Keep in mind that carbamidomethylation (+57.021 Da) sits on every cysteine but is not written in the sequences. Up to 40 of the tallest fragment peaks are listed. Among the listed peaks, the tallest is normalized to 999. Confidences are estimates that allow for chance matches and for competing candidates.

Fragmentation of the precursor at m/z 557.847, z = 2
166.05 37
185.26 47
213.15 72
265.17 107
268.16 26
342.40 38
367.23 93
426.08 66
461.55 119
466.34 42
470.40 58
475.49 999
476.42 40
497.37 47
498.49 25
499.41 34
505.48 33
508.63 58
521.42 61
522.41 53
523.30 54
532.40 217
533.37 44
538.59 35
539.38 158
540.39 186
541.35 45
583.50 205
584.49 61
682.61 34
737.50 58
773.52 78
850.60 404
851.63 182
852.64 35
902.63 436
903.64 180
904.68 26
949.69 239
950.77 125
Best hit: VLEKLPGLVF 0.99
Modifications: none
Formula: C55H91N11O13
Calculated monoisotopic mass: 1113.6798 Da
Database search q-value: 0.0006
From protein: Prolargin (PRELP, P51888)
Protein's organism: Homo sapiens
Termini: one end was not made by the enzyme
Peak assignments: 475.49 -> b9(2+); 902.63 -> y8; 850.60 -> b8; 949.69 -> b9; 532.40 -> y5; 583.50 -> b5; 851.63 -> b8 iso1; 903.64 -> y8 iso1; 950.77 -> b9 iso1; 265.17 -> y2; 773.52 -> y7; 213.15 -> b2; 584.49 -> b5 iso1; 470.40 -> b4; 737.50 -> b7; 185.26 -> a2; 533.37 -> y5 iso1; 342.40 -> b3; 166.05 -> y1; 499.41 -> y9-H2O(2+)

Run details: The sample was prepared from Homo sapiens. Sample details: material: carotid atherosclerotic plaque tissue; clinical group: carotid atherosclerosis; method: SDS-PAGE in-gel tryptic digest, label-free LC-MS/MS; fraction: gel band 9. Proteins were proteolysed with trypsin. The method of fragmentation was CID. Fragment tolerance: 0.5 m/z.